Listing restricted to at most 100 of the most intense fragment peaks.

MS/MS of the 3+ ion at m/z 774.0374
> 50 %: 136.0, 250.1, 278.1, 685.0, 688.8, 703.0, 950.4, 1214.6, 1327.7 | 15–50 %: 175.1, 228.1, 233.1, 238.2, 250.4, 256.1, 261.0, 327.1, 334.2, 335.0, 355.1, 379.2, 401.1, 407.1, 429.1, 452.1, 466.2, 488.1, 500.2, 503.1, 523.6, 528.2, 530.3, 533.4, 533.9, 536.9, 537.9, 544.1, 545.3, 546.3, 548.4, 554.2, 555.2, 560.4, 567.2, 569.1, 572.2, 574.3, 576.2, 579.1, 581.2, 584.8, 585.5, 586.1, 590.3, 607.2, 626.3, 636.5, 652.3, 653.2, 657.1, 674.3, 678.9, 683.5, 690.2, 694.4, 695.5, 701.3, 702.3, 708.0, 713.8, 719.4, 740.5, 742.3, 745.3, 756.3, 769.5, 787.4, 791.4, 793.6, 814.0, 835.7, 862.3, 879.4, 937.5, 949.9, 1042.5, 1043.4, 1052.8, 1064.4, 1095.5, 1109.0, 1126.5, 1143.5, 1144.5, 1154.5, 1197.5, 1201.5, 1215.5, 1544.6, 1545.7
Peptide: NYGSPGTVGC(cam)IATYNIADYKR
Est. probability: 0.99
Chemical formula: C101H154N28O33S | Error: -2.2 ppm | Share of listed intensity explained: 41% | Bond coverage: 14 of 20 | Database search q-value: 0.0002 | Protein match: Lysozyme (Tery_4180, Q10X39) | Position in protein: 369-389 | Taxon: Trichodesmium erythraeum
What each peak is:
* 136.0 = Y immonium
* 175.1 = y1
* 250.1 = a2
* 261.0 = b2-NH3
* 278.1 = b2
* 335.0 = b3
* 466.2 = y3
* 488.1 = b10-H2O++
* 554.2 = b11++
* 576.2 = b6
* 581.2 = y4
* 652.3 = y5
* 653.2 = y5 iso1
* 769.5 = b15-H2O++
* 879.4 = y7
* 950.4 = y17++
* 1042.5 = y8
* 1043.4 = y8 iso1
* 1064.4 = b20-H2O++
* 1126.5 = y9-NH3
* 1143.5 = y9
* 1144.5 = y9 iso1
* 1197.5 = y10-NH3
* 1214.6 = y10
* 1215.5 = y10 iso1
* 1327.7 = y11
* 1544.6 = y13
* 1545.7 = y13 iso1

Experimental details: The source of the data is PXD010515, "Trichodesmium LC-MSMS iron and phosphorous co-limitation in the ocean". Organism(s): Trichodesmium erythraeum IMS101. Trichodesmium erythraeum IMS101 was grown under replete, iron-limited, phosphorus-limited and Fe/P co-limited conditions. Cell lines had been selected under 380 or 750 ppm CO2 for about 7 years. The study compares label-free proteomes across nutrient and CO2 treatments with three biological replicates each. Sample details: strain: IMS101. Digestion: trypsin. The mass spectrometer used for acquisition was Orbitrap Fusion. Fragment m/z values are accurate only to about 0.5.